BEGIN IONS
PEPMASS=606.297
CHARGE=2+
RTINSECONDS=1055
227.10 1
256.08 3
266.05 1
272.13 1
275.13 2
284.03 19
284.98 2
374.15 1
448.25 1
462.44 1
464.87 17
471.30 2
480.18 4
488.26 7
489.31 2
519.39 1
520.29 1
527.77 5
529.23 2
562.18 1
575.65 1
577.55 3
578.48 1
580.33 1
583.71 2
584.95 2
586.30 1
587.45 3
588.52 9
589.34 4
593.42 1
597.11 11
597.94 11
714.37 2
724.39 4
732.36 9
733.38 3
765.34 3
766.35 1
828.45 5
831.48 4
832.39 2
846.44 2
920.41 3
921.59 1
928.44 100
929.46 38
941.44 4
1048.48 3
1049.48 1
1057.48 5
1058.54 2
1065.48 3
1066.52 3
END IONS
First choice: GPEPVEDNVQK
Confidence in the match: 0.99
Formula: C51H82N14O20
Explained intensity: 77%
Residues whose order the peaks leave open: G1-P2, E6-D7, N8-V9
Annotated peaks:
275.13 → y2
488.26 → y4
732.36 → y6
831.48 → y7
928.44 → y8
464.87 → y8++
1057.48 → y9
529.23 → y9++
284.03 → b3
480.18 → b5
724.39 → b7
1065.48 → b10
471.30 → y4-NH3
714.37 → y6-H2O
920.41 → b9-NH3
1048.48 → b10-NH3
256.08 → a3
597.11 → prec-H2O++
489.31 → y4 iso1
733.38 → y6 iso1
832.39 → y7 iso1
921.59 → b9-NH3 iso1
929.46 → y8 iso1
1049.48 → b10-NH3 iso1
1058.54 → y9 iso1

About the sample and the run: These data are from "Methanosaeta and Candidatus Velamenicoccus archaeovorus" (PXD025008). Digestion protease: trypsin. The peptide ions were fragmented by CID; the mass spectrometer was LTQ Orbitrap Velos. Fragment masses are of low resolution, good to about 0.5 m/z.